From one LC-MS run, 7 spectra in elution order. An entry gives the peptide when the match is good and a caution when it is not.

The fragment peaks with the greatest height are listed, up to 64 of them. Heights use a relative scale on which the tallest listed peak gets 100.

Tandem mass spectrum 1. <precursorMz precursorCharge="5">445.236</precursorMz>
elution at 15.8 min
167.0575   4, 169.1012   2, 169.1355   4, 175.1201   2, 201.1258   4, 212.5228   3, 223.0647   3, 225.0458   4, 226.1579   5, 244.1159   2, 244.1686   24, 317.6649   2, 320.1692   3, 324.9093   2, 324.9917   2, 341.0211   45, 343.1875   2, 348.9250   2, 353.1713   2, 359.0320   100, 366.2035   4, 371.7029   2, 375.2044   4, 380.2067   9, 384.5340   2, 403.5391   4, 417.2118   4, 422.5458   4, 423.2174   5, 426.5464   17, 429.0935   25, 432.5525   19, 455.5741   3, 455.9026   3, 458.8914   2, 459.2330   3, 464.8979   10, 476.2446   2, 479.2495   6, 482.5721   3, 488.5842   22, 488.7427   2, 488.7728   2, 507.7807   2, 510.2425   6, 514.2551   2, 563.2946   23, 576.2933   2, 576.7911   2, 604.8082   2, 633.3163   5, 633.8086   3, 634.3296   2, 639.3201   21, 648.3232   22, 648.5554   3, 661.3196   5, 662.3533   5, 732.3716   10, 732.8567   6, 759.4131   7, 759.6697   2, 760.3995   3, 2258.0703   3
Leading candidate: PSRPPSHPSAHGSPAPVSTMPK
Conf.: probable, 90%
Alternatives: -
PTMs: none
Calculated monoisotopic mass: 2221.1062 Da
Species: Homo sapiens
Stretches of unproven order: P1-H11, P21-K22
Labelled peaks: y2-H2O (226.1579), y2 (244.1686), y7-NH3^2 (371.7029), y3 (375.2044), y7^2 (380.2067), b11^3 (384.5340), b12^3 (403.5391), b13^3 (432.5525), y4-NH3 (459.2330), b14^3 (464.8979), y4 (476.2446), b15^3 (488.5842), y10^2 (507.7807), y5 (563.2946), b11^2 (576.2933), b11^2 13C (576.7911), b12^2 (604.8082), b13-H2O^2 (639.3201), b13^2 (648.3232), y6 (662.3533), b15^2 (732.3716), y7 (759.4131)

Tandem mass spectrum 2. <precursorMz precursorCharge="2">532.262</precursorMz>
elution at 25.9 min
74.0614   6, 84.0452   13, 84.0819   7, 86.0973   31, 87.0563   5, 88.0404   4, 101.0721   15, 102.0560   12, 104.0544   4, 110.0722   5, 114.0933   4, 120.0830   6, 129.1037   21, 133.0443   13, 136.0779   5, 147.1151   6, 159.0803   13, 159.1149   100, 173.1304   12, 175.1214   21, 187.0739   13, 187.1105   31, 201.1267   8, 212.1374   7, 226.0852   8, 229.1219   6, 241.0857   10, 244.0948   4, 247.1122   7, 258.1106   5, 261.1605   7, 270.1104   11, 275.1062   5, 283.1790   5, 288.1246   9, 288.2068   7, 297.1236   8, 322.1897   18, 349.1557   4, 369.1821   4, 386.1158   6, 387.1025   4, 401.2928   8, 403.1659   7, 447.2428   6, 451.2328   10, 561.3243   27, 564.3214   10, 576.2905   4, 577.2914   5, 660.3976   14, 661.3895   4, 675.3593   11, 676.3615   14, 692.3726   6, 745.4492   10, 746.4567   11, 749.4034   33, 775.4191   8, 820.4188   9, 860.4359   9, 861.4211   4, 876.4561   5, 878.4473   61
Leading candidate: ENC[Carbamidomethyl]VC[Carbamidomethyl]LLR
Conf.: confident, 98%
Alternatives: -
PTMs: carbamidomethylation on C3 and carbamidomethylation on C5
Calculated monoisotopic mass: 1062.4950 Da
Stretches of unproven order: E1-N2
Labelled peaks: immonium E-H2O (84.0452), immonium L/I (86.0973), immonium N (87.0563), a1 (102.0560), immonium C(cam) (133.0443), y1 (175.1214), b2-H2O (226.0852), b2 (244.0948), y2 (288.2068), y5-NH3^2 (322.1897), b3-H2O (386.1158), b3-NH3 (387.1025), y3 (401.2928), y4 (561.3243), y5 (660.3976), y6 (820.4188)

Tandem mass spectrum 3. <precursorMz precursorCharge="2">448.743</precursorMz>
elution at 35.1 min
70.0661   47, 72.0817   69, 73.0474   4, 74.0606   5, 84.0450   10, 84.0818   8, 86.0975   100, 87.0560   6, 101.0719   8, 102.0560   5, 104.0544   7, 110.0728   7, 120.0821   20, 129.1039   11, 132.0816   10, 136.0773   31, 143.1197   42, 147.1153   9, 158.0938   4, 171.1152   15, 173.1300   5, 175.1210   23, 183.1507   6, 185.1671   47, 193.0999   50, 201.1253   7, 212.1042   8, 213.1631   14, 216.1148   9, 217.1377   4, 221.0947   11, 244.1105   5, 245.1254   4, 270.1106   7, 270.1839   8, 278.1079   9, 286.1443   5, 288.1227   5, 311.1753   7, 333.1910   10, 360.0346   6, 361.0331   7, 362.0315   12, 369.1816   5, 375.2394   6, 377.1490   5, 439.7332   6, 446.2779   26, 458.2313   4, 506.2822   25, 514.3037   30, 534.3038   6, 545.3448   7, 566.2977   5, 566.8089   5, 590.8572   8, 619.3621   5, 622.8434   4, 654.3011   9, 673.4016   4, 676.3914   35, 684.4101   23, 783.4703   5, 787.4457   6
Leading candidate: GYGIMSIR
Conf.: probable, 85%
Alternatives: -
PTMs: none
Calculated monoisotopic mass: 895.4586 Da
Species: Homo sapiens
Stretches of unproven order: G1-Y2, S6-I7
Labelled peaks: immonium L/I (86.0975), immonium M (104.0544), immonium Y (136.0773), y1-NH3 (158.0938), y1 (175.1210), a2 (193.0999), b2 (221.0947), y3 (375.2394), precursor-H2O^2 (439.7332), y4 (506.2822), y5 (619.3621), y6 (676.3914)

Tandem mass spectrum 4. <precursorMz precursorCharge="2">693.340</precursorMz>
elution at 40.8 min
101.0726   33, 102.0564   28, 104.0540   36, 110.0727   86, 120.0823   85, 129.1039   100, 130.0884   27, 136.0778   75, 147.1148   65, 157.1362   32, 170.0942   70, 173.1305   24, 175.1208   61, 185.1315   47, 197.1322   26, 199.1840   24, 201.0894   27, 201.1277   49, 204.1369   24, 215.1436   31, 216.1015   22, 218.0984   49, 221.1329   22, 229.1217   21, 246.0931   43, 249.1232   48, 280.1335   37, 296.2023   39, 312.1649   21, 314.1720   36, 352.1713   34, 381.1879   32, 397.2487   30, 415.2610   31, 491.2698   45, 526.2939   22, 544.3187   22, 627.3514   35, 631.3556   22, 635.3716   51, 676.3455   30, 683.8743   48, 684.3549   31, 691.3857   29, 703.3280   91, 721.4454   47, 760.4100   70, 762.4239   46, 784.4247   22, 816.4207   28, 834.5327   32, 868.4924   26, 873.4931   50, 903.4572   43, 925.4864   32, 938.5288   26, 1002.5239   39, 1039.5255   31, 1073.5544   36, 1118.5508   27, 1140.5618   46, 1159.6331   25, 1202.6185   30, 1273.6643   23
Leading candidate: NMTNYATVWASK
Conf.: confident, 99%
Alternatives: -
PTMs: none
Calculated monoisotopic mass: 1384.6445 Da
Species: Homo sapiens
Stretches of unproven order: N1-M2, T7-V8, W9-S11
Labelled peaks: immonium M (104.0540), y1-H2O (129.1039), y1-NH3 (130.0884), immonium Y (136.0778), y1 (147.1148), a2 (218.0984), b2 (246.0931), y4 (491.2698), y6 (691.3857), y7 (762.4239), y8 (925.4864), y9 (1039.5255)

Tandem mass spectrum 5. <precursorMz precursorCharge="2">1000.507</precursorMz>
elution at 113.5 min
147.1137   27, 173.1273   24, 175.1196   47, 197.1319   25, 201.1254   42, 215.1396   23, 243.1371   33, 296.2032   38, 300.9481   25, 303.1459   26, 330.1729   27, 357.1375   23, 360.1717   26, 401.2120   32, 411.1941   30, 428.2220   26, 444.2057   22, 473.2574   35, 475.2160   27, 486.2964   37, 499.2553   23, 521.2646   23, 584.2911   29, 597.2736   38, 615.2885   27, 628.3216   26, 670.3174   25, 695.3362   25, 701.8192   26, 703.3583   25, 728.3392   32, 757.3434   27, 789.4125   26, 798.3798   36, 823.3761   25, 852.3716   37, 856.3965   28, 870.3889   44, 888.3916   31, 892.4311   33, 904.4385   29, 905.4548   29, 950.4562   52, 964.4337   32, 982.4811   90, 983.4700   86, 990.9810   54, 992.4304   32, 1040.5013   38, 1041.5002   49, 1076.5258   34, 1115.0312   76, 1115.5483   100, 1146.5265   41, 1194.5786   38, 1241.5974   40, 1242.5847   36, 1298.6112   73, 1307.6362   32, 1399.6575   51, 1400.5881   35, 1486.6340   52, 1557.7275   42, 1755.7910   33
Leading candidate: LSLEASTGYQGSSFVLGHF
Conf.: confident, 99%
Alternatives: -
PTMs: none
Calculated monoisotopic mass: 1998.9687 Da
Species: Homo sapiens
Stretches of unproven order: L1-S2, L3-E4, A5-S6, Y9-Q10, G11-S12, S13-V15, H18-F19
Labelled peaks: a2 (173.1273), b2 (201.1254), y2 (303.1459), y3 (360.1717), y4 (473.2574), b9-H2O (904.4385), y9 (950.4562), b12 (1194.5786), y11 (1241.5974), y12 (1298.6112), y13 (1399.6575), y15 (1557.7275)

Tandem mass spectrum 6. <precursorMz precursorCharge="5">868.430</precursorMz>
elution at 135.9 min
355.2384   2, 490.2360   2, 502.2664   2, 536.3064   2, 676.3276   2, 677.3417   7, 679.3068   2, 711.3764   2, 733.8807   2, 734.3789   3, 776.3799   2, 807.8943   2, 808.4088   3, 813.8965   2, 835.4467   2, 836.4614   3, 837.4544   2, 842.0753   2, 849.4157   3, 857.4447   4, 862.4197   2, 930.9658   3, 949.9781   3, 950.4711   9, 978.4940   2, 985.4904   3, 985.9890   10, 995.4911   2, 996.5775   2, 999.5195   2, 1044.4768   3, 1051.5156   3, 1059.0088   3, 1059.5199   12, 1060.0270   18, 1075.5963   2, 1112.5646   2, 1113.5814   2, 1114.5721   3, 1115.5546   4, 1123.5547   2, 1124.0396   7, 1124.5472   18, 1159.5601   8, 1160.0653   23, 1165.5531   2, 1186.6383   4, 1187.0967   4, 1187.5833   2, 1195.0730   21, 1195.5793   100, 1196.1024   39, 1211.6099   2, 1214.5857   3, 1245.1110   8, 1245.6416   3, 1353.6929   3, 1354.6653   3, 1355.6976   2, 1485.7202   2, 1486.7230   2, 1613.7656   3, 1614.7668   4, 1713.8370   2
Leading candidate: DHLPPPEEEPLVLMC[Carbamidomethyl]GPPPMIQYAC[Carbamidomethyl]LPNLD[Dehydrated]HVGHPTER
Conf.: unlikely, 30%
Alternatives: -
Labelled peaks: y4 (502.2664), b12^2 (677.3417), y6-NH3 (679.3068), b13^2 (733.8807), b13^2 13C (734.3789), y14^2 (813.8965), y22^3 (842.0753), y15^2 (849.4157), b9 (1044.4768), y18^2 (1051.5156), y10-H2O (1124.5472), y20^2 (1165.5531), b12 (1353.6929)

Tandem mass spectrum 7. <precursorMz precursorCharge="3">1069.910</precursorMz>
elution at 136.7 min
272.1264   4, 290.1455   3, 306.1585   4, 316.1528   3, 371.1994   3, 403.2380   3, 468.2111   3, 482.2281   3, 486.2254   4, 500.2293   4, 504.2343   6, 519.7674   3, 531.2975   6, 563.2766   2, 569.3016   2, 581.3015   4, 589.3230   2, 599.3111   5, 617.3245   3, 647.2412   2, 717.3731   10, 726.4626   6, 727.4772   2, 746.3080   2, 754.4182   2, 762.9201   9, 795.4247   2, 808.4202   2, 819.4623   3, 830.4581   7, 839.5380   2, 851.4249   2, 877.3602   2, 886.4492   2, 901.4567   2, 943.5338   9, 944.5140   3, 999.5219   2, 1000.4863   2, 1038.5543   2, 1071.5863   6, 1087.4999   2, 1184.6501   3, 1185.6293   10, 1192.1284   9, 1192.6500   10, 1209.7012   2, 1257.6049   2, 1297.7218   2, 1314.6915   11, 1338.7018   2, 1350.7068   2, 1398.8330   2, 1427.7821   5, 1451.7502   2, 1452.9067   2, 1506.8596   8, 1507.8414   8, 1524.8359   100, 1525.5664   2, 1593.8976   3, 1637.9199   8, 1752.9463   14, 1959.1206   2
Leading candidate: PAHPEAVQAHVLGC[Carbamidomethyl]FSPAEQELLPLLLDR
Conf.: probable, 90%
Alternatives: -
PTMs: carbamidomethylation on C14
Calculated monoisotopic mass: 3206.6547 Da
Species: Homo sapiens
Stretches of unproven order: P1-H3, P4-E5, A6-A9, L12-F15, P17-E19, Q20-L22, P24-L27, D28-R29
Labelled peaks: y2 (290.1455), b3 (306.1585), b10^2 (519.7674), b11^2 (569.3016), b12-NH3^2 (617.3245), y6 (726.4626), y7 (839.5380), b16^2 (851.4249), b9 (901.4567), y10 (1209.7012), y24^2 (1338.7018), y26^2 (1451.7502), y13 (1506.8596), y14 (1593.8976)

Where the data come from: Sample organism: Homo sapiens. The sample: strain: HK-2; material: cells. Enzyme: trypsin. Instrument: Q Exactive; fragmentation: HCD.